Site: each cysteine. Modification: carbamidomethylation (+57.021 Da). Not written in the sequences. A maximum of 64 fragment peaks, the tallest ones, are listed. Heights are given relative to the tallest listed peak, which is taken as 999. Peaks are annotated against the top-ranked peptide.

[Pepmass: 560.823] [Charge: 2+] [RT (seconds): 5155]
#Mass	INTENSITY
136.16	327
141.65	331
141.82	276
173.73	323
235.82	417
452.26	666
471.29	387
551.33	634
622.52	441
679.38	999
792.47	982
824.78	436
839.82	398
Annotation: y4 = 452.26, y5 = 551.33, y6 = 679.38, y7 = 792.47
First choice: LSQLQVEAAR(+6.02) - 90%
Molecular formula: C41[13C]6H83N15O16; Calculated monoisotopic mass: 1119.6344 Da; From protein: RNA-binding protein 27 (RBM27, Q9P2N5); Taxon: Homo sapiens

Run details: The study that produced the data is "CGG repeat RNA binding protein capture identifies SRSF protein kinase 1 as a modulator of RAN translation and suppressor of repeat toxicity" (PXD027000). organism=Homo sapiens. Sample conditions: strain: HEK293T; material: cells; extract: FLAG pull-down of PP7-tagged RNA. Protease used: trypsin. The mass spectrometer used was Orbitrap Fusion, with HCD as the fragmentation method.